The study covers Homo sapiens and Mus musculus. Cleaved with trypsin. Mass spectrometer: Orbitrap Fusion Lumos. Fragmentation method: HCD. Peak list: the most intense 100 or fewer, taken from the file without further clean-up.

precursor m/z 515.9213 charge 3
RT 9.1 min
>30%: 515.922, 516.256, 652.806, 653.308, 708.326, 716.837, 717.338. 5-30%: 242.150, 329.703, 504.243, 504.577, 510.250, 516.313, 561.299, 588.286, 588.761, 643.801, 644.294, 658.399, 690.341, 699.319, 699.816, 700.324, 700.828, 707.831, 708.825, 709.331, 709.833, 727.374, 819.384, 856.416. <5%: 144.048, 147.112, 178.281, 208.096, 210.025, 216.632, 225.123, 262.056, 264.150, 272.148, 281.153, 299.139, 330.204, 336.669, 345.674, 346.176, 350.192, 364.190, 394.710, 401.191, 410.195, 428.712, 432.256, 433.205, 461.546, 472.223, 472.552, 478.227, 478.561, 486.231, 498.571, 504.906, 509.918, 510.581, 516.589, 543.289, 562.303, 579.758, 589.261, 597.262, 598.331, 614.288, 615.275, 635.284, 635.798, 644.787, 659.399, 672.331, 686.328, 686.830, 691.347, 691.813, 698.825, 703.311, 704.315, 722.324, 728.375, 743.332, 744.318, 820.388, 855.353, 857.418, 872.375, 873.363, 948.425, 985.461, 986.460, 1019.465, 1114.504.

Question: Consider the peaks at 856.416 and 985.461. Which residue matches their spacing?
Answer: Observed 129.045, residue mass 129.043, matched to glutamate (E).

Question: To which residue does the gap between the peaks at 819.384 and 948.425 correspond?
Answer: The gap comes to 129.041. The residue that fits is glutamate (E), residue mass 129.043.

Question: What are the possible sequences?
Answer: LQERAEEEEREK
How sure: 0.99

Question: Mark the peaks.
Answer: 147.112: y1, 216.632: y3^2, 225.123: b2-NH3, 242.150: b2, 264.150: b4^2, 272.148: y4-H2O^2, 281.153: y4^2, 336.669: y5-H2O^2, 345.674: y5^2, 346.176: y5^2 isotope, 364.190: b6^2, 401.191: y6-H2O^2, 410.195: y6^2, 428.712: b7^2, 432.256: y3, 478.227: y11^3, 478.561: y11^3 isotope, 486.231: internal ERAE, 509.918: precursor-H2O^3, 510.250: precursor-NH3^3, 510.581: precursor-NH3^3 isotope, 515.922: precursor^3, 516.256: precursor^3 isotope, 516.589: precursor^3 2nd isotope, 543.289: y4-H2O, 561.299: y4, 562.303: y4 isotope, 588.286: y9^2, 598.331: b5, 635.798: b10^2, 643.801: y10-H2O^2, 644.294: y10-NH3^2, 652.806: y10^2, 653.308: y10^2 isotope, 672.331: y5-H2O, 690.341: y5, 691.347: y5 isotope, 691.813: b11-NH3^2, 707.831: y11-H2O^2, 708.326: y11-NH3^2, 708.825: y11-NH3^2 isotope, 709.331: y11-NH3^2 2nd isotope, 709.833: y11-NH3^2 3rd isotope, 716.837: y11^2, 717.338: y11^2 isotope, 727.374: b6, 728.375: b6 isotope, 819.384: y6, 820.388: y6 isotope, 856.416: b7, 857.418: b7 isotope, 948.425: y7, 985.461: b8, 986.460: b8 isotope, 1019.465: y8, 1114.504: b9